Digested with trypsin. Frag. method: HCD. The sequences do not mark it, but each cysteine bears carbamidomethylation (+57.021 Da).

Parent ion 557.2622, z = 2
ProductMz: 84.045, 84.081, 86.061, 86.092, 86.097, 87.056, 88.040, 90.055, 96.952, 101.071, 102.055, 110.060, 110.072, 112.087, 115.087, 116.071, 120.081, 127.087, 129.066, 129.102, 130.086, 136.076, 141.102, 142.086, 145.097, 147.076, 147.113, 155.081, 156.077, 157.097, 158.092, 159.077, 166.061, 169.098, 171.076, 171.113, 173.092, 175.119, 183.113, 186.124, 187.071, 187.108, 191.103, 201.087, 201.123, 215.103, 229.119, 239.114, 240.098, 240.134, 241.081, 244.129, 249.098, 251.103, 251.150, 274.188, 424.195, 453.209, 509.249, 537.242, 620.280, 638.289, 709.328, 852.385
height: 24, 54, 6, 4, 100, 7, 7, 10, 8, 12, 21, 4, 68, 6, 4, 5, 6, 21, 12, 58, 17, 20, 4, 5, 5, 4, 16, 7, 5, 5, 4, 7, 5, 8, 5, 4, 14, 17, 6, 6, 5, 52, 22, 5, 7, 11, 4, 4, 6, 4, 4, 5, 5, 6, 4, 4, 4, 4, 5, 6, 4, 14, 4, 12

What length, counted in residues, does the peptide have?
Its length is 11 residues.

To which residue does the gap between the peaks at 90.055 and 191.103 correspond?
It works out to 101.048, which fits threonine (T) (residue mass 101.048).

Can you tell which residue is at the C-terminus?
Alanine, A.

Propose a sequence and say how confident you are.
1. DVANHTVDATA: secure

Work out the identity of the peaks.
87.06 is Imm-N, 88.04 is a1+, 90.06 is y1+, 110.07 is Imm-H, 173.09 is y2-H2O+, 187.11 is a2+, 191.10 is y2+, 215.10 is b2+, 244.13 is y3-H2O+, 424.20 is int. ANHT, 453.21 is b9-H2O++, 509.25 is a5+, 537.24 is b5+, 620.28 is b6-H2O+, 638.29 is b6+, 852.39 is b8+

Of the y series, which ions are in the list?
y1 and y2.